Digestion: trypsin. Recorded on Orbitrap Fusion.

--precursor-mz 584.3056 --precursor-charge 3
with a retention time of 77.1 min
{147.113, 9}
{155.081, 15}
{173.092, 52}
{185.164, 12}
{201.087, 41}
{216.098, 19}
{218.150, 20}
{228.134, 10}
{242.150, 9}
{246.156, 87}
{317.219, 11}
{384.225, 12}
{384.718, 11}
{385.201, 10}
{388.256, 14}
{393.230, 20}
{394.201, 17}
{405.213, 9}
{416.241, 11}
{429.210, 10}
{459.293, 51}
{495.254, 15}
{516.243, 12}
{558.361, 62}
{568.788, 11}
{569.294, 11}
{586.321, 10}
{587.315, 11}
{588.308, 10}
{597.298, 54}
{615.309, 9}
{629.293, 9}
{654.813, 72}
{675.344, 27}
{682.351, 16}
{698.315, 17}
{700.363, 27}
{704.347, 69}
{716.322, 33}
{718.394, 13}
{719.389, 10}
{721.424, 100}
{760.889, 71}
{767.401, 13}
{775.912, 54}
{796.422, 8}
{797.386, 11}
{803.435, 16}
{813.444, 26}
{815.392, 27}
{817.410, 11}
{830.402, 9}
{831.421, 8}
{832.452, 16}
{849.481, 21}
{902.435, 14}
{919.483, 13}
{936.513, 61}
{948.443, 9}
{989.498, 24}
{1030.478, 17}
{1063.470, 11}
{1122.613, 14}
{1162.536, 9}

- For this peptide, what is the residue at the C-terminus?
  It is lysine (K).

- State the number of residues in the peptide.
  A total of 17 residues.

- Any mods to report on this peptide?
  No reportable modification.

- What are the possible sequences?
  AEDGKQSVSQYVAAVAK, 0.99

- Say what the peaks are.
  * 147.113 = y1
* 173.092 = a2
* 201.087 = b2
* 216.098 = int QS
* 218.150 = y2
* 242.150 = int VAA
* 317.219 = y3
* 388.256 = y4
* 405.213 = int YVAA
* 429.210 = int DGKQ
* 459.293 = y5
* 558.361 = y6
* 629.293 = b6
* 698.315 = b7-H2O
* 716.322 = b7
* 718.394 = y14++
* 721.424 = y7
* 767.401 = y15-NH3++
* 775.912 = y15++
* 797.386 = b8-H2O
* 815.392 = b8
* 831.421 = y16-H2O++
* 832.452 = y8-NH3
* 849.481 = y8
* 919.483 = y9-NH3
* 936.513 = y9
* 1030.478 = b10
* 1122.613 = y11
Likely also present: VQKENTIIVDGFGEKSNIDAR, charge 4, m/z 584.06; its peaks: b2 228.134, y2 246.156, y5 588.308, y6 675.344, b6 700.363, y7 803.435, b7 813.444, y9 989.498